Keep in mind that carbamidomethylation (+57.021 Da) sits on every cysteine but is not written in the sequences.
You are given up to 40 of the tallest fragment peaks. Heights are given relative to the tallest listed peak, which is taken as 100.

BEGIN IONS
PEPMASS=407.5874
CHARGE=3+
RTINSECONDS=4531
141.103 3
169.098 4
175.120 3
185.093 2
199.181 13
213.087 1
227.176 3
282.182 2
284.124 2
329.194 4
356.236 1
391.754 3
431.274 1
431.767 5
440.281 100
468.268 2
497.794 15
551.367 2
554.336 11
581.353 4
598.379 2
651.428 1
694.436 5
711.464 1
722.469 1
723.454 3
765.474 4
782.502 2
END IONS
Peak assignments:
175.12,y1 +R
329.19,y3 +PG
598.38,y5 +LR
711.46,y6 +L
356.24,y6^2
782.50,y7 +A
391.75,y7^2
440.28,y8^2 +P
497.79,y9^2 +D
554.34,y10^2 +L
227.18,b2 +IL
468.27,y4-NH3
581.35,y5-NH3
694.44,y6-NH3
765.47,y7-NH3
431.77,y8-NH3^2
199.18,a2
141.10,int. PA-CO
169.10,int. PA
185.09,int. DP-CO
213.09,int. DP
282.18,int. PAL
284.12,int. DPA
551.37,int. PALLR
Call: ILDPALLRPGR (0.99)
Chemical formula: C55H97N17O14; Monoisotopic mass: 1219.7401 Da; Error: +0.2 ppm; Matched intensity: 97%; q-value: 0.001; Cleavage: one end was not made by the enzyme; Residues whose order the peaks leave open: L7-R8, P9-G10

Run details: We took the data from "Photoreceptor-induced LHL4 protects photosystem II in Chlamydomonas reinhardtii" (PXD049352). The sample derives from Chlamydomonas reinhardtii. Proteins were digested with trypsin. Acquisition instrument: Orbitrap Exploris 480.